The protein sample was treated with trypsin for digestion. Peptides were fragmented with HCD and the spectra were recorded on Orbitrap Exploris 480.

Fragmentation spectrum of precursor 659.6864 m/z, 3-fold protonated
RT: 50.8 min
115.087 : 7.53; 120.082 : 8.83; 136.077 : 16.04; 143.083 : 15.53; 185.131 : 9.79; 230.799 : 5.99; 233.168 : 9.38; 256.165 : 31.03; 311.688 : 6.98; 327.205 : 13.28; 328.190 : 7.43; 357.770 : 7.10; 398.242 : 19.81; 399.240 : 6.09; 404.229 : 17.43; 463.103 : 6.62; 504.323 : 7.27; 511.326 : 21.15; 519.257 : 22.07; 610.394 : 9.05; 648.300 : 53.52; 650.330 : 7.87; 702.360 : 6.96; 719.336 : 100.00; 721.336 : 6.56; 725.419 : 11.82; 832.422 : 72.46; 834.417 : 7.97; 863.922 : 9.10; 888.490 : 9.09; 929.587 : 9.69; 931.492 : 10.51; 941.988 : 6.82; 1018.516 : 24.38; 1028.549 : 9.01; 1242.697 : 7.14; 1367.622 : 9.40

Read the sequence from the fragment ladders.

The precursor is at m/z 659.6864, its charge is 3+, and its neutral mass is 1976.037 Da.

From a start of water plus a proton (19.018), the y ions read from the C-terminal end:
y? 404.229: +385.211 = an unread stretch
y? 519.257: +115.028 = D
y? 648.300: +129.043 = E
y? 719.336: +71.036 = A
y? 832.422: +113.086 = L/I
y? 931.492: +99.070 = V
y? 1018.516: +87.024 = S
Intact peptide (MH+) less the final y ion: 958.53 = an unread stretch

b ions, from the N-terminus, starting at a proton (1.007):
b2 143.083: +142.076 = a gap consistent with A + A
b3 256.165: +113.082 = L/I
b4 327.205: +71.040 = A
b5 398.242: +71.037 = A
b6 511.326: +113.084 = L/I
b7 610.394: +99.068 = V
b8 725.419: +115.025 = D
b9 888.490: +163.071 = Y

b 888.490 plus y 1018.516 differs from the neutral mass plus two protons by 71.05 = A

Together the steps give [gap 142.076]LAALVDYASVLAED[gap 385.211], with each open stretch written as its mass. L = Leu or Ile.

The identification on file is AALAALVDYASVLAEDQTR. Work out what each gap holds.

142.076 = AA (calculated 142.074)
385.211 = QTR (calculated 385.207)
Peptide mass: 1976.021 Da (calculated).

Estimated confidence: 99%
Marked peaks:
404.229  y3
519.257  y4
648.300  y5
719.336  y6
832.422  y7
931.492  y8
1018.516  y9
143.083  b2
256.165  b3
327.205  b4
398.242  b5
511.326  b6
610.394  b7
725.419  b8
888.490  b9
1028.549  b11-H2O
115.087  a2
185.131  AL internal
328.190  LVD internal
136.077  imm Y